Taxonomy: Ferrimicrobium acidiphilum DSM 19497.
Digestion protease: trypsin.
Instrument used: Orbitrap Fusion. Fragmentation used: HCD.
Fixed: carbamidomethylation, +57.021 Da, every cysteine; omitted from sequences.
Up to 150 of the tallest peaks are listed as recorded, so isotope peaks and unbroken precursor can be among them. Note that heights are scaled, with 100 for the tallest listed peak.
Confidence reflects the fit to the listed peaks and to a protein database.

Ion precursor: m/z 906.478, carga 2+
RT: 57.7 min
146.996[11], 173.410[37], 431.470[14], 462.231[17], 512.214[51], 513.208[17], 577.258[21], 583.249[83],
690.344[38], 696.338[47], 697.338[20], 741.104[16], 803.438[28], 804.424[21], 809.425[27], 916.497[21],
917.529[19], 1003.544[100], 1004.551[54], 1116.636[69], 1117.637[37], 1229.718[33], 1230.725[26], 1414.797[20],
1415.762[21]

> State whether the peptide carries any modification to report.
Yes, the following: cyclisation to pyroglutamate on the N-terminus.

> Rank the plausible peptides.
[-17.0265]-QQSAGGALLSLILDSAER
Probability correct: 0.99
Also possible: nothing close

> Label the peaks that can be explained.
462.231 is y4 | 512.214 is b6 | 577.258 is y5 | 583.249 is b7 | 690.344 is y6 | 696.338 is b8 | 697.338 is b8 13C | 803.438 is y7 | 809.425 is b9 | 916.497 is y8 | 1003.544 is y9 | 1004.551 is y9 13C | 1116.636 is y10 | 1117.637 is y10 13C | 1229.718 is y11 | 1230.725 is y11 13C | 1414.797 is y14